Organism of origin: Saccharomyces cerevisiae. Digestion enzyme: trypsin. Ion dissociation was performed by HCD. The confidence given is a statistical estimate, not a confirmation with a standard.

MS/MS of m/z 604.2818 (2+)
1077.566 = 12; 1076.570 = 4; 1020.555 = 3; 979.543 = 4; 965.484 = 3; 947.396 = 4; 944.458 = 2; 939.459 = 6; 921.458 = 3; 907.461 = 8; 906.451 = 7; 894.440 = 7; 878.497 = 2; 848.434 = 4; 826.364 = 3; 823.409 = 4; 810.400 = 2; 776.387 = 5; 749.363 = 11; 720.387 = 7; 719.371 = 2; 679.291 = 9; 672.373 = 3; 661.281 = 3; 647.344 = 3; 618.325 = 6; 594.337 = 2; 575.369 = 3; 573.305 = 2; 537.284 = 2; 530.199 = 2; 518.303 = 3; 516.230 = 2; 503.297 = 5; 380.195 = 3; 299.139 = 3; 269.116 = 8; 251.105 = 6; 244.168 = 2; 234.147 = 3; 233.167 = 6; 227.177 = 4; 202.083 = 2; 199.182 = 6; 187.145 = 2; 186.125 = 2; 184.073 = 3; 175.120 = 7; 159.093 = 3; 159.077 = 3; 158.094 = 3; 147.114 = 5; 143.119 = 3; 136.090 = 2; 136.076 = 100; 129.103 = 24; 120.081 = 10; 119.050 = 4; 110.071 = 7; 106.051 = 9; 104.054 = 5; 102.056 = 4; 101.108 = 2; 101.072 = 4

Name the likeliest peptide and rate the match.
LFKEEEYYS, probability 0.99

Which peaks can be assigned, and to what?
imm. K = 101.108; imm. E = 102.056; y1 = 106.051; imm. F = 120.081; imm. Y = 136.076; a2 = 233.167; y2-18 = 251.105; y2 = 269.116; internal-KEEE = 516.230; b4 = 518.303; b5 = 647.344; b6 = 776.387; b7 = 939.459; y7 = 947.396

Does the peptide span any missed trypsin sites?
1, located after K3.

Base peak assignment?
That peak, m/z 136.076, is imm. Y: the immonium ion of tyrosine.